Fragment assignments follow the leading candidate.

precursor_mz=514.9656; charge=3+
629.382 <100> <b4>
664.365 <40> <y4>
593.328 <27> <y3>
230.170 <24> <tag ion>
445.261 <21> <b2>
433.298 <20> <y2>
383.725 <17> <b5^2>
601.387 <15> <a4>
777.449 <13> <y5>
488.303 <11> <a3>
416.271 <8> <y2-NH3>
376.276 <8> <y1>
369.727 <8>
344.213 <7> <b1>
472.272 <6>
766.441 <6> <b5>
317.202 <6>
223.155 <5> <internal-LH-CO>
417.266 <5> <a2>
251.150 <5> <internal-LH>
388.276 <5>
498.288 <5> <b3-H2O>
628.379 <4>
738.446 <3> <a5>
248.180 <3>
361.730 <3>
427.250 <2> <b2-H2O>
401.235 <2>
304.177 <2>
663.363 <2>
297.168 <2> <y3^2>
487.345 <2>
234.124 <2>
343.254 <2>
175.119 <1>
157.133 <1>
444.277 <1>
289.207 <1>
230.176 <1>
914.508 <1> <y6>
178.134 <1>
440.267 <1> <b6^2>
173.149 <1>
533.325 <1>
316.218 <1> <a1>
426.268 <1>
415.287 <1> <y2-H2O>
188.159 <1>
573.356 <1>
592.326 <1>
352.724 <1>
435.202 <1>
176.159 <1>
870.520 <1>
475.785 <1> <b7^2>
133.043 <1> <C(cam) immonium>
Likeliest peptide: (tmt)-NTALHLAC(cam)GK(tmt) - high
Modifications: a TMT 6/10/11-plex tag on the N-terminus, carbamidomethylation on C8 and a TMT 6/10/11-plex tag on K10
Calculated monoisotopic mass: 1541.8754 Da
Error: -0.3 ppm
Share of listed intensity explained: 84%
Bonds covered: 8 of 9
Order taken from the database: A3-L4

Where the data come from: The specimen is from Rattus norvegicus. Brain proteomes of two parental rat strains and 29 HXB/BXH recombinant inbred strains were profiled by TMT-based proteomics to map genetic regulation of protein expression. Runs are fractions of pooled TMT-labelled samples, so individual strains are mixed within each run. Sample conditions: material: whole brain. Proteolysis: trypsin. Acquisition: HCD on Orbitrap Fusion.